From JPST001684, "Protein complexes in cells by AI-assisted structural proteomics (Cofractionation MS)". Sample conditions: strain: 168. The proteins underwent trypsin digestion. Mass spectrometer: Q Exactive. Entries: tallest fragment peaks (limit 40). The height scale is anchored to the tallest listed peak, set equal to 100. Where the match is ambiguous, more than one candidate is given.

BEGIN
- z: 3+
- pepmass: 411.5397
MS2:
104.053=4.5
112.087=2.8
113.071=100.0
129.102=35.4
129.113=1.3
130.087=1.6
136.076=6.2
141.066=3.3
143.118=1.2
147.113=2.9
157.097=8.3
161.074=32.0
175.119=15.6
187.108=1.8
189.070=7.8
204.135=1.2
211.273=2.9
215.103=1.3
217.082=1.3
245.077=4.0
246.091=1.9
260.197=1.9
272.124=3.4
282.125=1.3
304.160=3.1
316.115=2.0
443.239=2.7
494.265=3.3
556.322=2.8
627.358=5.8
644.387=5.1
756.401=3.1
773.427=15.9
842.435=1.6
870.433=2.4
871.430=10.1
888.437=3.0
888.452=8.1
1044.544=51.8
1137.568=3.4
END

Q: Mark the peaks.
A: {"104.053": "imm. M", "112.087": "imm. R-NH3", "129.102": "internal GV-CO", "129.113": "imm. R", "157.097": "internal GV", "161.074": "a(2)", "175.119": "y(1)", "187.108": "internal VD-CO", "189.070": "b(2)", "215.103": "internal VD", "217.082": "internal DE-CO", "245.077": "internal DE", "246.091": "b(3)", "272.124": "internal GVD", "304.160": "y(2)", "316.115": "internal DEA", "443.239": "y(3)-NH3", "494.265": "y(8)²⁺", "556.322": "y(4)-NH3", "627.358": "y(5)-NH3", "644.387": "y(5)", "756.401": "y(6)-NH3", "773.427": "y(6)", "870.433": "y(7)-H2O", "871.430": "y(7)-NH3", "888.452": "y(7)", "1044.544": "y(9)"}

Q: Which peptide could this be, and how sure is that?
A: GMGVDEALRER
Reliability: high

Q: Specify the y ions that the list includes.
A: y1, y2, y5, y6, y7, y8 and y9.

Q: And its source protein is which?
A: GTPase Obg (obg, P20964), residues 399 to 409.